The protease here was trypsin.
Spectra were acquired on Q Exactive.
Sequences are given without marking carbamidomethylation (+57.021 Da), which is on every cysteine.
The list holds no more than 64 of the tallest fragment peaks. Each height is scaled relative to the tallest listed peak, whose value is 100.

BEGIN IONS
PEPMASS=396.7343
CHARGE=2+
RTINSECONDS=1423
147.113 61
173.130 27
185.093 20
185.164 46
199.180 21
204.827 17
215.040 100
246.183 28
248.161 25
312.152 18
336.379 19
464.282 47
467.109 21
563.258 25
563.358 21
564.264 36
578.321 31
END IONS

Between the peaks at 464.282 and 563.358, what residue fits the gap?
Delta = 99.076; match: valine (V) (residue mass 99.068).

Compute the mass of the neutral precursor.
Result 791.454 Da; calc: (m/z − 1.00728) × 2.

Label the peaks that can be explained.
- y1+, 147.113
- y4+, 464.282
- y2+, 246.183
- y5+, 563.358
- b3-NH3+, 312.152

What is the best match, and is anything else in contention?
QTVAFVK
Probability: 0.99

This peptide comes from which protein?
GMP reductase (guaB1, P9WKI3), residues 85 to 91.

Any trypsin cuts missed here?
The peptide contains none.

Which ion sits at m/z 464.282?
m/z 464.282 corresponds to y4+, i.e. the last 4 residues (AFVK), charge 1+.